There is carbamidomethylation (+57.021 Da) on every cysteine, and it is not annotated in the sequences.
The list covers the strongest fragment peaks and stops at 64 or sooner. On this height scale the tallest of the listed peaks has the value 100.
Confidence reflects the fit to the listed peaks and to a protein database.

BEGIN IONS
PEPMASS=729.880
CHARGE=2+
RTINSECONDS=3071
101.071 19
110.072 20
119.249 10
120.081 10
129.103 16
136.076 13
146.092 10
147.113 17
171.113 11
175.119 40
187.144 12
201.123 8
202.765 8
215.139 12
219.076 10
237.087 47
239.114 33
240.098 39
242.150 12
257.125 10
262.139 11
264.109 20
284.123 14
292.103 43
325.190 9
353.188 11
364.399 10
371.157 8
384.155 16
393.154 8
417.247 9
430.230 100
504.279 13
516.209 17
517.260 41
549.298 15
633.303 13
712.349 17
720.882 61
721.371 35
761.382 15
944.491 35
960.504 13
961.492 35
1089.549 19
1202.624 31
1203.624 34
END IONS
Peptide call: QQIQSIQ(+0.98)QSIER - weak, 50%; or QQIQSIQQ(+0.98)SIER - weak, 50%
From protein: NHP2-like protein 1 (SNU13, P55769)
Location: 114-125
Observed mass: 1457.745 Da
Annotation (best match): 720.882 -> p-H2O++ | 175.119 -> y1+ | 240.098 -> b2-NH3+ | 721.371 -> p-NH3++ | 961.492 -> y8+ | 1203.624 -> y10+ iso1 | 239.114 -> b2-H2O+ | 1202.624 -> y10+ | 1089.549 -> y9+ | 101.071 -> a1+ | 761.382 -> y6+ | 504.279 -> y4+ | 353.188 -> b3-NH3+ | 257.125 -> b2+ | 417.247 -> y3+

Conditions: The sample derives from Homo sapiens. Sample details: material: erythroid cells differentiated from umbilical cord blood; fraction: SCX fraction 2; method: label-free, Q Exactive. The proteins underwent trypsin digestion. Fragmentation by HCD.